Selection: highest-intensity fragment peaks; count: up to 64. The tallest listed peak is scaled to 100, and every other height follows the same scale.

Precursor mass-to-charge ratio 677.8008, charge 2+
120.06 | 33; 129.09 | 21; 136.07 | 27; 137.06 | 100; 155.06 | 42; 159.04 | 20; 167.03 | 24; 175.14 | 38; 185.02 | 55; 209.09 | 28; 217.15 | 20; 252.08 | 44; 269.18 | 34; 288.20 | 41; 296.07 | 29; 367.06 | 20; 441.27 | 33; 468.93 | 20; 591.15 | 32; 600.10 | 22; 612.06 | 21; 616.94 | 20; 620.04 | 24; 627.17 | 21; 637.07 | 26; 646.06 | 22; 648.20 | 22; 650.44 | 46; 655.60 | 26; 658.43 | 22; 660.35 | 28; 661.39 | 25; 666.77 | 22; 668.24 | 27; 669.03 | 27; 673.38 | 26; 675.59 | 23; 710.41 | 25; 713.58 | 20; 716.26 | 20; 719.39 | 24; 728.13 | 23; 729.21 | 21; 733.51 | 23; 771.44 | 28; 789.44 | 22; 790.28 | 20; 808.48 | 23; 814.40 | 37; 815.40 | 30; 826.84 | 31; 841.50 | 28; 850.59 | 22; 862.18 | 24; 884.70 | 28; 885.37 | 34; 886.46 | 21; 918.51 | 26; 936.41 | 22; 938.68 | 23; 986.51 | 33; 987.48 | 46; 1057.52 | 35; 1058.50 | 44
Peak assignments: none made
Rank 1: no reliable match
Observed mass: 1353.587 Da

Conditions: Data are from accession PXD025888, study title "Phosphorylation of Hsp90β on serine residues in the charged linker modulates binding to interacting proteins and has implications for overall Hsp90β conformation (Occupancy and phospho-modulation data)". Sample source (organism): Homo sapiens. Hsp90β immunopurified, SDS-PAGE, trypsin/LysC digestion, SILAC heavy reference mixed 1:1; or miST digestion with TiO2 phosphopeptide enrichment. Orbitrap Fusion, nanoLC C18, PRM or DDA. Instrument: Orbitrap Fusion. Fragment tolerance: 0.5 m/z.